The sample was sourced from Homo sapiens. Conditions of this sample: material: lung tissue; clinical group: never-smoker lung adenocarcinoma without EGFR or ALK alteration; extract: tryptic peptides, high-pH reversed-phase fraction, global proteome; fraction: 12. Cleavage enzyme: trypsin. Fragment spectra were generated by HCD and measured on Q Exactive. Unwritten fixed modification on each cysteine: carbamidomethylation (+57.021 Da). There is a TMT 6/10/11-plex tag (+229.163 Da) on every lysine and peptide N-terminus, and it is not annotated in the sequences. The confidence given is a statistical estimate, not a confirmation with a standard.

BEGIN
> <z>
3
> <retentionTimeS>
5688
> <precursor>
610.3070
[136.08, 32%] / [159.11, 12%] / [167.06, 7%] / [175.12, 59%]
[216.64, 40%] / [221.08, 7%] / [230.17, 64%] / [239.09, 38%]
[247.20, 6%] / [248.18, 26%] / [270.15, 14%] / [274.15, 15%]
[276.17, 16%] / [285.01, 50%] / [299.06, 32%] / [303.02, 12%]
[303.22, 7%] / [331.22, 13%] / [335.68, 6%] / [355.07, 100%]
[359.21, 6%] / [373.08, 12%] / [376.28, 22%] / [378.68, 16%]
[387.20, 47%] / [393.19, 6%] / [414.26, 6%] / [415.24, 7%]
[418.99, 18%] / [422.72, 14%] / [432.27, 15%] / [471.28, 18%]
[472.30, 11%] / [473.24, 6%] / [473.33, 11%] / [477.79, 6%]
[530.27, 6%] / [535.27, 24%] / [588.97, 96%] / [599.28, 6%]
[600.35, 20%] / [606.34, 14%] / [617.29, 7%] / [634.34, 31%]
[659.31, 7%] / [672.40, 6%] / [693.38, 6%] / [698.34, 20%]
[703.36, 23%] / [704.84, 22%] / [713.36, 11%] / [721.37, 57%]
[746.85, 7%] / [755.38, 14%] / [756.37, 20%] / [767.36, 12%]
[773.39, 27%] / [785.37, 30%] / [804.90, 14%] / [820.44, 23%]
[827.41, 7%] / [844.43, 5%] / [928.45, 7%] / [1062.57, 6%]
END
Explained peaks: 136.08 (imm. Y); 175.12 (y(1)); 216.64 (y(3)²⁺); 230.17 (whole tag); 270.15 (int. TAP); 274.15 (y(4)²⁺); 303.22 (a(1)); 331.22 (b(1)); 378.68 (y(6)-NH3²⁺); 387.20 (y(6)²⁺); 414.26 (y(3)-H2O); 415.24 (y(3)-NH3); 422.72 (y(7)²⁺); 432.27 (y(3)); 471.28 (b(3)-CH4SO); 473.24 (y(8)²⁺); 530.27 (y(4)-NH3); 535.27 (b(3)); 588.97 (prec-CH4SO³⁺); 599.28 (int. PEDTR); 634.34 (b(4)-CH4SO); 659.31 (y(5)-NH3); 698.34 (b(4)); 721.37 (b(5)-CH4SO); 755.38 (y(6)-H2O); 756.37 (y(6)-NH3); 767.36 (b(5)-H2O); 773.39 (y(6)); 785.37 (b(5)); 820.44 (b(6)-CH4SO); 827.41 (y(7)-NH3); 844.43 (y(7)); 928.45 (y(8)-NH3)
Peptide call: TM[Oxidation]GYSVTAPEDTRR
P(correct): 0.95
Also possible: nothing close
Elemental formula: C73[13C]4H126N21[15N]O27S
Theoretical neutral mass: 1827.8988 Da
Share of listed intensity explained: 59%
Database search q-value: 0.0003
From protein: Phosphomannomutase 2 (PMM2, O15305)
Location: 226-239
Organism: Homo sapiens
Measured neutral mass: 1827.899 Da
Order not shown by the fragments: M2-G3, P9-E10, T12-R13